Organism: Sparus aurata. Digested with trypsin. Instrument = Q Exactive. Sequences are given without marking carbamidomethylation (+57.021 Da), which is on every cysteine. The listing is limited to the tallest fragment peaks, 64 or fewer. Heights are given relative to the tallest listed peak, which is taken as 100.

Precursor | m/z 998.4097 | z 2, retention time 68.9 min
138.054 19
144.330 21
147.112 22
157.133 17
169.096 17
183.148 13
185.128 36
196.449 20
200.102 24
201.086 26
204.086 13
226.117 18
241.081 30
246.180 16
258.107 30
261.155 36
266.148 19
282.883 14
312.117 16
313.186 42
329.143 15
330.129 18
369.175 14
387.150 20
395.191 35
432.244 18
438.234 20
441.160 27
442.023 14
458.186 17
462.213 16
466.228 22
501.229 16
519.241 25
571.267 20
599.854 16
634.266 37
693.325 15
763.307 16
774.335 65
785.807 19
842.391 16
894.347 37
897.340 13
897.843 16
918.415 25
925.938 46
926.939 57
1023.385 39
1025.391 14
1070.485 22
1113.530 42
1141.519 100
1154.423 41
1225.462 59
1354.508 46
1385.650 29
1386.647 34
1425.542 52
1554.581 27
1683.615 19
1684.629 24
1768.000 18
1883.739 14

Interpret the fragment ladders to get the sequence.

Precursor neutral mass is 1994.805 Da (m/z 998.4097, charge state 2+).

y series, reading in from the C-terminus, initial value water plus a proton (19.018):
y1 147.112: +128.094 = K
y2 261.155: +114.043 = N
y4 519.241: +258.086 = perhaps E + E
y5 634.266: +115.025 = D
y6 763.307: +129.041 = E
y7 894.347: +131.040 = M
y8 1023.385: +129.038 = E
y9 1154.423: +131.038 = M
y10 1225.462: +71.039 = A
y11 1354.508: +129.046 = E
y12 1425.542: +71.034 = A
y13 1554.581: +129.039 = E
y14 1683.615: +129.034 = E
Whole peptide (MH+) minus the last y ion: 312.20 = perhaps R + R

Start at 1.007 (a proton) and follow the b series from the N-terminus:
b2 185.128: +184.121 = a gap that may be A + L/I (this step gives no order)
b3 313.186: +128.058 = Q
b5 571.267: +258.081 = perhaps E + E
b(n) 842.391: +271.124 = a gap that may be D + R (this step gives no order)

Combined: [184.121]QEEAEAMEMED[258.086]NK. These steps give only the mass of each gap.

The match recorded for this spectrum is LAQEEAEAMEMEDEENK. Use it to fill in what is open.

LA weighs 184.121, for the gap of 184.121.
EE weighs 258.085, for the gap of 258.086.
The whole peptide comes to 1994.809 Da, against 1994.805 measured.

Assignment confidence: high, 99%
Fragment assignments: 147.112 = y1 | 261.155 = y2 | 519.241 = y4 | 634.266 = y5 | 763.307 = y6 | 894.347 = y7 | 1023.385 = y8 | 1154.423 = y9 | 1225.462 = y10 | 1354.508 = y11 | 1425.542 = y12 | 1554.581 = y13 | 1683.615 = y14 | 185.128 = b2 | 313.186 = b3 | 571.267 = b5 | 842.391 = b8 | 501.229 = y4-H2O | 897.340 = y15-H2O++ | 897.843 = y15-NH3++ | 157.133 = a2 | 312.117 = internal-EEA-H2O | 329.143 = internal-AQE | 330.129 = internal-EEA | 387.150 = internal-QEE | 458.186 = internal-AQEE | 1684.629 = y14 iso1